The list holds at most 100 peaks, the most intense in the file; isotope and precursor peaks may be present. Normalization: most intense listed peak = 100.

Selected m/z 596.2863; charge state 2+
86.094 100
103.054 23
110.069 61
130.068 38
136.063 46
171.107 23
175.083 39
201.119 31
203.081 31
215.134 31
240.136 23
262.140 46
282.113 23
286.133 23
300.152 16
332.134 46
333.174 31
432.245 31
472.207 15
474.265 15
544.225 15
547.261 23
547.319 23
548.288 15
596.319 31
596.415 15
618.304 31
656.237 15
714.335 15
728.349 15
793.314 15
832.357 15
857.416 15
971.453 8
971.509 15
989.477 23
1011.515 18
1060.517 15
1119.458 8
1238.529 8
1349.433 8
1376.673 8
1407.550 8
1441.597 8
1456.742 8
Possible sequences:
1. MAEELADVADK, confident, 99%
Molecular formula: C49H82N12O20S; Monoisotopic mass: 1190.5489 Da; Observed mass: 1190.558 Da
Identified fragments:
86.094: Imm-L/I
175.083: a2
203.081: b2
262.140: y2
300.152: int(LAD)
332.134: b3
333.174: y3
432.245: y4
547.261: y5
618.304: y6
971.453: y9-H2O
989.477: y9
1060.517: y10

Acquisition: The sample was digested using trypsin.